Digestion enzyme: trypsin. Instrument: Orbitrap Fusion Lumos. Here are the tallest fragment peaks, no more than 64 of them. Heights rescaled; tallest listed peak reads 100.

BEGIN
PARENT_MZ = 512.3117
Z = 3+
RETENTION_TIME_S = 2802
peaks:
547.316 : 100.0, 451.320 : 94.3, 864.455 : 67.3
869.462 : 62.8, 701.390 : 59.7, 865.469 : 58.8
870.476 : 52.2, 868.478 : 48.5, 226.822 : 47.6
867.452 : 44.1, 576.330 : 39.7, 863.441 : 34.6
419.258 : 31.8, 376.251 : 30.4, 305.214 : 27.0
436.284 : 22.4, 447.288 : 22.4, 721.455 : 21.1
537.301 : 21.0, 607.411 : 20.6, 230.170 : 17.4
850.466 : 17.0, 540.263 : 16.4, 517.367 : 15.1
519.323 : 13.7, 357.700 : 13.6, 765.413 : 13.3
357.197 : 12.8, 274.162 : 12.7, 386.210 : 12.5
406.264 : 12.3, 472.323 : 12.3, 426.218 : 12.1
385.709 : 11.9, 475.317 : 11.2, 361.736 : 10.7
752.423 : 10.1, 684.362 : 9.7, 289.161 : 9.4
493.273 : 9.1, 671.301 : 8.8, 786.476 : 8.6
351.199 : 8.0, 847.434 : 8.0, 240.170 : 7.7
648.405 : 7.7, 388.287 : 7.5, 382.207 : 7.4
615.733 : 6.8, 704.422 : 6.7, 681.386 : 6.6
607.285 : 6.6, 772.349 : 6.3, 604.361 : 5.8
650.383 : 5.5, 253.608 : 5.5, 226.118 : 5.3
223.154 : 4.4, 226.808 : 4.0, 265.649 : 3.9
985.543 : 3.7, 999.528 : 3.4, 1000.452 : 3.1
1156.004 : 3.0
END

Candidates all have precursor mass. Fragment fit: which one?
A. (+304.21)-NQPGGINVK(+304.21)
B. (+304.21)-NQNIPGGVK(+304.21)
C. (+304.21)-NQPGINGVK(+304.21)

Answer: C
Count of matched b and y ions: 5 for A, 5 for B and 7 for C.

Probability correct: 0.99
Peaks accounted for:
305.214: whole tag
382.207: int PGIN
419.258: b1
451.320: y1
519.323: a2
547.316: b2
607.411: y3
684.362: b4-17
701.390: b4
704.422: y4-17
721.455: y4
985.543: b7
Probably co-isolated: (+304.21)-TMLDTMNHGGR [z=3] - y3 289.161, y4 426.218, b2 537.301, y5 540.263, b3 650.383, y6 671.301, b4 765.413, y7 772.349